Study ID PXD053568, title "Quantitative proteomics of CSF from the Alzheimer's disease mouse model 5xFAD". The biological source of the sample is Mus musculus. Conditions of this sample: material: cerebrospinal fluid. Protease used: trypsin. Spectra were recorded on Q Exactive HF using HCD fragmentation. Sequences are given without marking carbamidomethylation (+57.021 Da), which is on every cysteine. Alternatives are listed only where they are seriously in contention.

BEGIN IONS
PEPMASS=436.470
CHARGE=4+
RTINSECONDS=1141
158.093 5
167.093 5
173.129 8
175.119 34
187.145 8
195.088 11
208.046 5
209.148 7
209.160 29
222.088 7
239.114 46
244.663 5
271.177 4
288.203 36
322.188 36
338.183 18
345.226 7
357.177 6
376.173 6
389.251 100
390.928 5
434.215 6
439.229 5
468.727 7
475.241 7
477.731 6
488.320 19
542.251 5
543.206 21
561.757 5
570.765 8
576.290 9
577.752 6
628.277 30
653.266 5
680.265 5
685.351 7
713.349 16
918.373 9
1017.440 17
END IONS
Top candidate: THVTHHPGSEGDVTLR [99%]
Calculated monoisotopic mass: 1741.8496 Da
Intensity explained: 71%
Bonds covered: 13 of 15
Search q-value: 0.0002
Protein's organism: Mus musculus
Measured neutral mass: 1741.851 Da
Order not fixed by the main ion series: T1-H2, P7-G8
Peak identities: 175.119 -> y1; 288.203 -> y2; 389.251 -> y3; 488.320 -> y4; 244.663 -> y4 2+; 239.114 -> b2; 338.183 -> b3; 439.229 -> b4; 576.290 -> b5; 713.349 -> b6; 357.177 -> b6 2+; 434.215 -> b8 2+; 477.731 -> b9 2+; 542.251 -> b10 2+; 570.765 -> b11 2+; 628.277 -> b12 2+; 158.093 -> y1-NH3; 271.177 -> y2-NH3; 468.727 -> b9-H2O 2+; 561.757 -> b11-H2O 2+; 685.351 -> a6; 376.173 -> internal THH; 475.241 -> internal HVTH; 543.206 -> internal PGSEGD